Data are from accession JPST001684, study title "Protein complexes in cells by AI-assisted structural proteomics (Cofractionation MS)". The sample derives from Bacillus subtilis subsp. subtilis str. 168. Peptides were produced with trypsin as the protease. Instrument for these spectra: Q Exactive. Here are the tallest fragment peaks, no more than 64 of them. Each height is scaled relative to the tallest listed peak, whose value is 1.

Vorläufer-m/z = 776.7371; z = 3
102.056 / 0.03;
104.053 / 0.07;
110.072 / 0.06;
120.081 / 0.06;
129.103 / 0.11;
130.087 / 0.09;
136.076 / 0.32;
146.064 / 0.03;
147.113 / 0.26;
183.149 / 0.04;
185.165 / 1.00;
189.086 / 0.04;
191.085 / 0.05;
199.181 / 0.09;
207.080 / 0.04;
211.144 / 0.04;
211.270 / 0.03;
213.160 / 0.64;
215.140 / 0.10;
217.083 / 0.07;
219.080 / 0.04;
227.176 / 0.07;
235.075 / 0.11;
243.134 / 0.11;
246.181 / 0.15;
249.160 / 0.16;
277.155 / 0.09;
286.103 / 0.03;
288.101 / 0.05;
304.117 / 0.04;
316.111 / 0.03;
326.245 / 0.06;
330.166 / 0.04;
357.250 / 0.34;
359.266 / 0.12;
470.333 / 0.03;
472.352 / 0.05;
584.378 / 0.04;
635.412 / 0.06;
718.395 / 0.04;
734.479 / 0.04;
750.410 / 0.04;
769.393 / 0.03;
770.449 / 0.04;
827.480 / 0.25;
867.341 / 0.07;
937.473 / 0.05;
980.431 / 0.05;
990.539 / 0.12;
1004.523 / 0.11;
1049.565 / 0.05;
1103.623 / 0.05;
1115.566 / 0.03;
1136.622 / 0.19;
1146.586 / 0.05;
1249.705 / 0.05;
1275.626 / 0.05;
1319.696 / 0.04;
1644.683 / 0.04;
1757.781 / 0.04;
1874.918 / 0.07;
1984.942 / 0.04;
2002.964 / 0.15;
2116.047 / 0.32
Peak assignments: {"102.056": "immonium E", "110.072": "immonium H", "129.103": "y1-H2O", "130.087": "y1-NH3", "136.076": "immonium Y", "147.113": "y1", "185.165": "a2", "199.181": "internal LL-CO", "213.160": "b2", "215.140": "internal LE-CO", "227.176": "internal LL", "243.134": "internal LE", "246.181": "y2", "249.160": "internal YL-CO", "277.155": "internal YL", "326.245": "b3", "359.266": "y3", "472.352": "y4", "635.412": "y5", "734.479": "y6", "1136.622": "y10", "1249.705": "y11", "1984.942": "y17-H2O", "2002.964": "y17", "2116.047": "y18"}
Candidates:
1) VLLENEEDHLSAEDVYLLVK	99%
Mods: none | Calculated mass: 2327.1897 Da | Bonds covered: 10 of 19 | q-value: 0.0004 | Species: Bacillus subtilis | Observed mass: 2327.189 Da